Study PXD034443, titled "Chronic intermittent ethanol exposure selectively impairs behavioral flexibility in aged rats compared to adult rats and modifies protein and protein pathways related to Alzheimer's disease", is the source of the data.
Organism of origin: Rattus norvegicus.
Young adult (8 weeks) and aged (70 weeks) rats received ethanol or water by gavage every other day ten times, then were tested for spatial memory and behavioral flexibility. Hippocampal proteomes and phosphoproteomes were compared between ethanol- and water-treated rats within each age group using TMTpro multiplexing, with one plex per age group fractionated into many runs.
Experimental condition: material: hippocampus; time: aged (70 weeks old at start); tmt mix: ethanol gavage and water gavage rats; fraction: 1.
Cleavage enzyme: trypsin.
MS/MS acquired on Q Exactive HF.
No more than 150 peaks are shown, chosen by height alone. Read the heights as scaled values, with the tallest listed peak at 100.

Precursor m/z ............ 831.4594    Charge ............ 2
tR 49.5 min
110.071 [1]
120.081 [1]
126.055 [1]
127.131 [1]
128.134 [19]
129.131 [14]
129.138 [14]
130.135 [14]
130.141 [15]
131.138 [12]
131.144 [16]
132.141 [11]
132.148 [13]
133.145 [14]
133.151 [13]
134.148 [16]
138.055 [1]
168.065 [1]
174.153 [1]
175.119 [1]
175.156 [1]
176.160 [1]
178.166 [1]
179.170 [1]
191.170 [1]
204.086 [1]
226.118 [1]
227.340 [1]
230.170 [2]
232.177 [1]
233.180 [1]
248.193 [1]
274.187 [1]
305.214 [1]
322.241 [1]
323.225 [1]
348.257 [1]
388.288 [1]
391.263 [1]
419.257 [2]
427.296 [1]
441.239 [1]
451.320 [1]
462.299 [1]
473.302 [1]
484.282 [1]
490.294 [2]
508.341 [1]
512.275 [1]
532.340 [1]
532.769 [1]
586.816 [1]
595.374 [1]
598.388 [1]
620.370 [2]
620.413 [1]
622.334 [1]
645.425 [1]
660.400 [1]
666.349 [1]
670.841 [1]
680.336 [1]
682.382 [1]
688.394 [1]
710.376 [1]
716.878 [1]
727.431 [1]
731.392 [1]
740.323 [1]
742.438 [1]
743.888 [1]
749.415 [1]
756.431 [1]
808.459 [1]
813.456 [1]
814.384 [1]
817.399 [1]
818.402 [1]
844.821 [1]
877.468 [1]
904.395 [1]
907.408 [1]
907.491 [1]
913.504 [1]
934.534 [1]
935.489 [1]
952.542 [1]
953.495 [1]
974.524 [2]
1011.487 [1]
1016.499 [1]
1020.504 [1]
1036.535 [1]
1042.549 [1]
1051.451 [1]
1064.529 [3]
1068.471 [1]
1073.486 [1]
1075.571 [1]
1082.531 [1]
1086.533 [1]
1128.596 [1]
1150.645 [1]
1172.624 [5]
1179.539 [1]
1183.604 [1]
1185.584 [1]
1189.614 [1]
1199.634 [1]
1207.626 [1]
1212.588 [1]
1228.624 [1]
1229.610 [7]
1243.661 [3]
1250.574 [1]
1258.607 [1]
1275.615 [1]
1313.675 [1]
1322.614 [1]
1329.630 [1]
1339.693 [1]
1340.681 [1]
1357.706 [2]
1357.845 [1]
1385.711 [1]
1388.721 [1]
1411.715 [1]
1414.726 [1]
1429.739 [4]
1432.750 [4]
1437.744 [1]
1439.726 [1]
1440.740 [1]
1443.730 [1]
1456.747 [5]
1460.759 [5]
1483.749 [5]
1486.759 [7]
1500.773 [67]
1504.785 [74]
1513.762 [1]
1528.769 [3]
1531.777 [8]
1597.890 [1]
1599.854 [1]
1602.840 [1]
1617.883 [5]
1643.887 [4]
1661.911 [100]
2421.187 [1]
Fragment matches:
- y1+ +K[TMTpro], 451.320
- y2+ +F, 598.388
- y3+ +E[Cation:Na], 749.415
- y4+ +Q, 877.468
- y5+ +P, 974.524
- y6+ +T, 1075.571
- y7+ +P, 1172.624
- y7++, 586.816
- y8+ +A, 1243.661
- y8++, 622.334
- b1+ +[TMTpro]-N, 419.257
- b2+ +A, 490.294
- b4+ +PT, 688.394
- b6+ +PQ, 913.504
- b7+ +E[Cation:Na], 1064.529
- a1+, 391.263
- a2+, 462.299
- a4+, 660.400
- a7+, 1036.535
- prec+, 1661.911
- F immonium, 120.081
- tag ion, 305.214
- reporter ion, 127.131
- reporter ion, 128.134
- reporter ion, 129.131
- reporter ion, 129.138
- reporter ion, 130.135
- reporter ion, 130.141
- reporter ion, 131.138
- reporter ion, 131.144
- reporter ion, 132.141
- reporter ion, 132.148
- reporter ion, 133.145
- reporter ion, 133.151
- reporter ion, 134.148
Match: [TMTpro]-NAPTPQEFK[TMTpro] with a sodium ion in place of a proton (+21.982 Da) (unlocalised) (confidence 40%)
Neutral mass: 1660.904 Da